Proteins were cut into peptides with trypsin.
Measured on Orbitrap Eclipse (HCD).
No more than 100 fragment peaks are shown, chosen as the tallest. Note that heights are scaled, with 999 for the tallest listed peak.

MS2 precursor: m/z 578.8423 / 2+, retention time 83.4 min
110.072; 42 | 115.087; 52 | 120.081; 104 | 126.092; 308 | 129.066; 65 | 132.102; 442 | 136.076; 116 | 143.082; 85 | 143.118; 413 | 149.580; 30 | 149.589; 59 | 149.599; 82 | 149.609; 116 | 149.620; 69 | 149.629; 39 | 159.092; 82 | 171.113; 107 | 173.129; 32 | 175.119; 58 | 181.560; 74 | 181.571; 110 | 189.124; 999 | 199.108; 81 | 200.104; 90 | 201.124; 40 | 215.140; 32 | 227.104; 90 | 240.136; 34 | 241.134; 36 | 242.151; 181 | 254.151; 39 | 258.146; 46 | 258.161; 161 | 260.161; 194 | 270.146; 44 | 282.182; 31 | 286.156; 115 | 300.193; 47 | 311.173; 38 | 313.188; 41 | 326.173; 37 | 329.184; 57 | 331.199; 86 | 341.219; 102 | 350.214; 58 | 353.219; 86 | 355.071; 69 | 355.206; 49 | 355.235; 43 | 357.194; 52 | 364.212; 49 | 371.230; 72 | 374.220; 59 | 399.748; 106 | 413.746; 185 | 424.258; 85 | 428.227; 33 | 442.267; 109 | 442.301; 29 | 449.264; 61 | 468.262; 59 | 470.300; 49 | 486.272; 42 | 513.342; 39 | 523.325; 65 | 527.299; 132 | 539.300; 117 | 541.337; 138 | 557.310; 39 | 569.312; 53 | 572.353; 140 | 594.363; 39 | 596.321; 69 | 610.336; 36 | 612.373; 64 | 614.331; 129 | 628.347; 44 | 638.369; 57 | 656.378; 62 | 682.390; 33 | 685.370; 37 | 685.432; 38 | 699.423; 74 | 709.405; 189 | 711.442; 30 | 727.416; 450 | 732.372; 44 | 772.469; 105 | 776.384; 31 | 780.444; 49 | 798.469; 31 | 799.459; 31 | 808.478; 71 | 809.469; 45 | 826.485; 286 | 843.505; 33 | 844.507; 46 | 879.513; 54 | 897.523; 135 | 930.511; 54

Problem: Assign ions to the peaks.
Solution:
115.087  int AA-CO
126.092  imm. K(ac)-NH3
129.066  int AG
132.102  y1
143.082  int AA
143.118  imm. K(ac)
159.092  imm. W
171.113  y2-H2O
173.129  int SL-CO
189.124  y2
200.104  int AAG
201.124  int SL
240.136  int K(ac)S-H2O
242.151  y3-H2O
258.146  int K(ac)S
258.161  a2
260.161  y3
282.182  int SLV-H2O
286.156  b2
300.193  int SLV
311.173  int AK(ac)S-H2O
313.188  y4-H2O
329.184  int AK(ac)S
331.199  y4
341.219  int VAK(ac)
353.219  int K(ac)SL-H2O
355.206  b6-H2O 2+
355.235  int LVAA
357.194  b3
364.212  b6 2+
371.230  int K(ac)SL
413.746  b7 2+
442.267  int AK(ac)SL
449.264  b8 2+
470.300  int K(ac)SLV
527.299  b4
596.321  b5-H2O
612.373  y7-H2O
614.331  b5
699.423  a6
709.405  b6-H2O
727.416  b6
808.478  b7-H2O
826.485  b7
879.513  b8-H2O
897.523  b8

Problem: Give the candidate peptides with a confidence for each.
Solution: {"WVAK(ac)SLVAAGL": "almost certain"}

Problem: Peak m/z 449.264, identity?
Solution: m/z 449.264 corresponds to b8 2+, i.e. the first 8 residues (WVAKSLVA), charge 2+.